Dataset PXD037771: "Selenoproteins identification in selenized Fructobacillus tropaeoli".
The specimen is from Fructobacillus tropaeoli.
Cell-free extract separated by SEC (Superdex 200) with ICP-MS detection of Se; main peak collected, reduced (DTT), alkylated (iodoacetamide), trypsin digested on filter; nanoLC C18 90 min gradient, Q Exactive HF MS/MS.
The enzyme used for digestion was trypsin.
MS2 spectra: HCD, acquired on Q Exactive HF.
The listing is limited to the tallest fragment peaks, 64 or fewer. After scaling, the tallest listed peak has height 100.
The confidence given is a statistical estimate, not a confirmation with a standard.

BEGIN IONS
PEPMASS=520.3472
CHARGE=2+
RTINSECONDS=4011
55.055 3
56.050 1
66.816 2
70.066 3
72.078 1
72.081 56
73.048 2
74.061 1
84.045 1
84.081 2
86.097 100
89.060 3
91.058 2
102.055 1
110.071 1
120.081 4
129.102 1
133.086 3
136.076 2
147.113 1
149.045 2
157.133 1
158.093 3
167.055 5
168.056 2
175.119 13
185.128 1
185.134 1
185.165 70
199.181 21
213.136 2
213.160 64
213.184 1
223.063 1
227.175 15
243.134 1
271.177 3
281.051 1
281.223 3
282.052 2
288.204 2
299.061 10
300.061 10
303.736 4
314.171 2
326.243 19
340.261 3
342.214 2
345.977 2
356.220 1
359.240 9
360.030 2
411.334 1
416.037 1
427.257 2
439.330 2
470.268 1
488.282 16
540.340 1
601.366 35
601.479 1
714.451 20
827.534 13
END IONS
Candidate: VLILIEALR
Probability: 50%
Not ruled out: VLLLIEALR (prob. 50%)
Peak identities under the best match: imm. L/I (86.097); a_2+ (185.165); b_2+ (213.160); imm. V (72.081); y_5+ (601.366); int(LI-CO) (199.181); y_6+ (714.451); b_3+ (326.243); y_4+ (488.282); int(LI) (227.175); y_7+ (827.534); y_1+ (175.119); y_3+ (359.240); int(LIL) (340.261); y_1-NH3+ (158.093); y_2-NH3+ (271.177); int(IEA) (314.171); int(LIEA) (427.257); y_3-NH3+ (342.214); b_4+ (439.330); y_2+ (288.204); int(IE) (243.134); y_4-H2O+ (470.268); a_4+ (411.334); imm. E (102.055); int(LIE) (356.220); imm. E-H2O (84.045); int(AL-CO) (157.133); int(AL) (185.128)